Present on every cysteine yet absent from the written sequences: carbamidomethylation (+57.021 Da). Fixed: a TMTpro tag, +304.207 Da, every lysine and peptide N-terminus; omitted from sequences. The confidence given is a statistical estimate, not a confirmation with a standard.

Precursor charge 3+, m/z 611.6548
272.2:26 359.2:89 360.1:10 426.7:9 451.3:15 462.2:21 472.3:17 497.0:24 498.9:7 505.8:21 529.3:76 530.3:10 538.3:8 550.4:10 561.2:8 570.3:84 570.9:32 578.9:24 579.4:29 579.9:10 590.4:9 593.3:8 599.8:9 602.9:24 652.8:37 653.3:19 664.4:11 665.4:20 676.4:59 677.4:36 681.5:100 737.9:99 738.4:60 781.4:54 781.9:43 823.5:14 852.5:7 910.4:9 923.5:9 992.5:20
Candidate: VADFDASFFGISPR [99%]
Modifications: only the fixed ones | Chemical formula: C79[13C]7H126N18[15N]2O24 | Monoisotopic mass: 1831.9429 Da | Precursor mass error: -0.2 ppm | Matched intensity: 71% | Bonds covered: 9 of 13 | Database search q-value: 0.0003 | Protein match: Malonyl CoA-acyl carrier protein transacylase (KY5_7335, A0A291QLL4) | Position in protein: 4654-4667 | Protein's organism: Streptomyces formicae | Observed mass: 1831.943 Da | Residues the ladder does not order: V1-D3, F4-D5, P13-R14
Marked peaks:
* 272.2 = y_2
* 359.2 = y_3
* 360.1 = y_3 iso1
* 426.7 = b_5^2
* 462.2 = b_6^2
* 472.3 = y_4
* 497.0 = b_7-H2O^2
* 505.8 = b_7^2
* 529.3 = y_5
* 530.3 = y_5 iso1
* 570.3 = b_8-H2O^2
* 579.4 = b_8^2
* 590.4 = b_3
* 652.8 = b_9^2
* 676.4 = y_6
* 681.5 = b_10^2
* 737.9 = b_11^2
* 781.4 = b_12^2
* 823.5 = y_7
* 852.5 = b_5
* 910.4 = y_8
* 923.5 = b_6
* 992.5 = b_7-H2O

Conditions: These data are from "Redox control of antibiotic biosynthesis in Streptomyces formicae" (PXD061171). organism=Streptomyces formicae. The sample: material: whole-cell biomass; medium: SFM agar; time: 5 days growth. The peptides result from digestion with trypsin. Fragmentation: CID; instrument: Orbitrap Eclipse. Expect fragment mass errors of up to 0.5 m/z.